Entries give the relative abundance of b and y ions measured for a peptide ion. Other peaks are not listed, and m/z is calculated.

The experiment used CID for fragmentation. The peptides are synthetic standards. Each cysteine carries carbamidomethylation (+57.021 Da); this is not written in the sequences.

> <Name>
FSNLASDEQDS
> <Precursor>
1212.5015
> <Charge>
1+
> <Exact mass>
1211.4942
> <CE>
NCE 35
533.272  0.110 (b5)
593.205  0.030 (y5)
620.304  0.030 (b6)
680.237  0.280 (y6)
735.331  0.240 (b7)
751.274  0.190 (y7)
864.373  0.430 (b8)
978.401  0.210 (y9)
992.432  0.510 (b9)
1107.459  1.000 (b10)

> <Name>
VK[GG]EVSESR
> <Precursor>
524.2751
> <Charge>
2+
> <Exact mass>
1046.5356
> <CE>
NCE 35
175.119  0.050 (y1)
262.151  0.280 (y2)
285.666  0.020 (b4^2)
342.214  0.170 (b2)
353.672  0.030 (y6^2)
391.194  0.070 (y3)
437.219  0.040 (b7^2)
471.256  0.280 (b3)
474.741  0.480 (y7^2)
478.226  0.330 (y4)
570.325  0.120 (b4)
577.294  0.320 (y5)
657.357  0.050 (b5)
706.337  1.000 (y6)
786.399  0.200 (b6)
873.431  0.030 (b7)
948.474  0.020 (y7)

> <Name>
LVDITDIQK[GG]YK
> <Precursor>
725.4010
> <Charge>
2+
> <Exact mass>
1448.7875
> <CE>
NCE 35
213.160  0.040 (b2)
310.176  0.110 (y2)
328.187  0.360 (b3)
441.271  0.100 (b4)
505.269  0.110 (y7^2)
542.318  0.100 (b5)
552.314  0.330 (y3)
561.811  0.090 (y8^2)
619.325  0.740 (y9^2)
652.348  0.040 (b10^2)
657.345  0.170 (b6)
668.859  0.260 (y10^2)
680.373  0.470 (y4)
770.429  0.150 (b7)
793.457  0.310 (y5)
898.488  0.100 (b8)
908.484  0.570 (y6)
1009.531  1.000 (y7)
1122.615  0.160 (y8)
1140.626  0.100 (b9)
1237.642  0.350 (y9)
1303.689  0.120 (b10)

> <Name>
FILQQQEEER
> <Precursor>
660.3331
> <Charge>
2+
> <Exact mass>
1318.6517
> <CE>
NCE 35
261.160  0.230 (b2)
304.162  0.090 (y2)
374.244  0.100 (b3)
433.204  0.120 (y3)
473.715  0.090 (y7^2)
502.302  0.090 (b4)
530.257  1.000 (y8^2)
562.247  0.190 (y4)
586.799  0.060 (y9^2)
630.361  0.120 (b5)
690.305  0.280 (y5)
758.420  0.080 (b6)
818.364  0.610 (y6)
887.462  0.070 (b7)
946.422  0.520 (y7)
1016.505  0.060 (b8)
1059.506  0.620 (y8)
1145.547  0.050 (b9)

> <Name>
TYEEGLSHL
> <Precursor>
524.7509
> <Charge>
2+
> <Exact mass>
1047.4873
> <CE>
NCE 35
265.118  0.400 (b2)
269.161  0.050 (y2)
356.193  0.120 (y3)
392.695  0.030 (y7^2)
394.161  0.190 (b3)
459.204  0.430 (b8^2)
469.277  0.090 (y4)
474.227  0.060 (y8^2)
580.225  0.020 (b5)
655.341  0.200 (y6)
693.309  0.050 (b6)
780.341  0.020 (b7)
784.384  1.000 (y7)
917.400  0.060 (b8)

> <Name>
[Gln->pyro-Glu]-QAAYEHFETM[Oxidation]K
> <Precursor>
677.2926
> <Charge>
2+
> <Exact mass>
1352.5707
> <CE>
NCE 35
294.148  0.110 (y2)
395.196  0.380 (y3)
404.687  0.150 (y6^2)
417.177  0.180 (b4)
469.208  0.060 (y7^2)
524.238  0.240 (y4)
530.722  0.030 (b9^2)
546.219  0.050 (b5)
550.740  0.280 (y8^2)
586.258  0.210 (y9^2)
604.240  0.030 (b10^2)
621.777  0.030 (y10^2)
671.307  0.230 (y5)
683.278  0.260 (b6)
808.366  1.000 (y6)
830.347  0.380 (b7)
937.408  0.410 (y7)
959.389  0.790 (b8)
1060.437  0.200 (b9)
1100.472  0.020 (y8)
1171.509  0.020 (y9)
1207.472  0.230 (b10)

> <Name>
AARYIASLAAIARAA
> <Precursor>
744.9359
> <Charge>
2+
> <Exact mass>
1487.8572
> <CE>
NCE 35
299.183  0.160 (b3)
317.193  0.030 (y3)
367.203  0.020 (b7^2)
388.230  0.070 (y4)
423.745  0.080 (b8^2)
457.775  0.020 (y10^2)
459.264  0.100 (b9^2)
462.246  0.040 (b4)
494.782  0.070 (b10^2)
501.314  0.070 (y5)
514.317  0.030 (y11^2)
551.324  0.040 (b11^2)
572.352  0.160 (y6)
575.330  0.080 (b5)
586.843  0.050 (b12^2)
595.848  0.020 (y12^2)
643.389  0.380 (y7)
646.367  0.110 (b6)
664.893  0.740 (b13^2)
673.899  0.200 (y13^2)
700.412  0.400 (b14^2)
709.417  1.000 (y14^2)
733.399  0.050 (b7)
756.473  0.130 (y8)
843.505  0.380 (y9)
846.483  0.140 (b8)
914.542  0.640 (y10)
917.520  0.210 (b9)
988.557  0.470 (b10)
1027.626  0.360 (y11)
1101.641  0.240 (b11)
1172.679  0.120 (b12)
1190.689  0.570 (y12)

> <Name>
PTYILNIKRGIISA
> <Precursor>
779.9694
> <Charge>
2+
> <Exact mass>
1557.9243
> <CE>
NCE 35
290.171  0.010 (y3)
362.171  0.130 (b3)
429.282  0.010 (y8^2)
475.255  0.170 (b4)
486.303  0.020 (y9^2)
542.846  0.030 (y10^2)
550.335  0.020 (b9^2)
578.846  0.040 (b10^2)
588.339  0.090 (b5)
599.388  0.050 (y11^2)
616.378  0.220 (y6)
635.388  0.280 (b11^2)
680.919  0.290 (y12^2)
691.930  1.000 (b12^2)
702.382  0.090 (b6)
731.443  0.160 (y13^2)
735.446  0.450 (b13^2)
744.473  0.500 (y7)
815.466  0.150 (b7)
857.557  0.120 (y8)
943.561  0.040 (b8)
971.600  0.350 (y9)
1084.684  0.310 (y10)
1099.662  0.120 (b9)
1156.684  0.040 (b10)
1197.768  0.090 (y11)
1269.768  0.090 (b11)
1360.831  0.040 (y12)
1382.852  0.010 (b12)